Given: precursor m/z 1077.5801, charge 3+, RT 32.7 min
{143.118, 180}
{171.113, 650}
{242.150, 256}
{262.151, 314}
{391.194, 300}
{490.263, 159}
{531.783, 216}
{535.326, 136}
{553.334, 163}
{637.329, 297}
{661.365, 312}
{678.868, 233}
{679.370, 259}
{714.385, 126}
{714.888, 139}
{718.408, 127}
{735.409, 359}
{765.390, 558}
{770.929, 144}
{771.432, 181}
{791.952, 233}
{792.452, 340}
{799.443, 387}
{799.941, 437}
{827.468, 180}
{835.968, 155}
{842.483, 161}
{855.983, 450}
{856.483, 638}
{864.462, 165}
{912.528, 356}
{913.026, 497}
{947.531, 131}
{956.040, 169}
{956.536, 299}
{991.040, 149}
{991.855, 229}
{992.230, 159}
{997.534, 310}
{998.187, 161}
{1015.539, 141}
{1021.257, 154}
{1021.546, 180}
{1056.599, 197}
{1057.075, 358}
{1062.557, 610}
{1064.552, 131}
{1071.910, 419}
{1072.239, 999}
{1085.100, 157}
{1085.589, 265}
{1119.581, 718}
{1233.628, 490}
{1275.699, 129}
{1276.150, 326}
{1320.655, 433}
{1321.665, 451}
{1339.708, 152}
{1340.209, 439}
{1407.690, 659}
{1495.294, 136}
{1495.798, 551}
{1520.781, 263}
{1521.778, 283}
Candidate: VAAPTIKNGRPTDIYILSSNGPTVQFVESR (confidence 99%)
Mods: none; Elemental formula: C143H232N40O45; Calculated mass: 3229.7095 Da; Mass error: +2.8 ppm; Share of listed intensity explained: 69%; Backbone bonds with an ion: 17 of 29; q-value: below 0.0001; Species: Akkermansia muciniphila; Measured neutral mass: 3229.718 Da; Stretches of unproven order: V1-A2, P4-I6, K7-D13, I14-Y15, P22-T23, S29-R30
Explained peaks: {"262.15": "y2", "391.19": "y3", "490.26": "y4", "637.33": "y5", "765.39": "y6", "864.46": "y7", "1062.56": "y9", "531.78": "y9(2+)", "1119.58": "y10", "1233.63": "y11", "1320.66": "y12", "1407.69": "y13", "1520.78": "y14", "1339.71": "y24(2+)", "1495.29": "y27(2+)", "171.11": "b2", "242.15": "b3", "553.33": "b6", "661.37": "b13(2+)", "799.44": "b15(2+)", "855.98": "b16(2+)", "912.53": "b17(2+)", "956.04": "b18(2+)", "535.33": "b6-18", "947.53": "b18-17(2+)", "991.04": "b19-17(2+)", "143.12": "a2", "1071.91": "parent-17(3+)", "799.94": "b15(2+) 13C", "856.48": "b16(2+) 13C", "913.03": "b17(2+) 13C", "956.54": "b18(2+) 13C", "1072.24": "parent-17(3+) 13C", "1321.67": "y12 13C", "1340.21": "y24(2+) 13C", "1521.78": "y14 13C"}

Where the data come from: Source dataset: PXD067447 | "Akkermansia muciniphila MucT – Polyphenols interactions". Sample: Akkermansia muciniphila ATCC BAA-835. Conditions of this sample: strain: MucT (ATCC BAA-835); material: cells; medium: basal medium; treatment: vehicle control; time: 12 h. The enzyme used for digestion was trypsin. Precursors were fragmented using HCD; instrument: Orbitrap Exploris 480.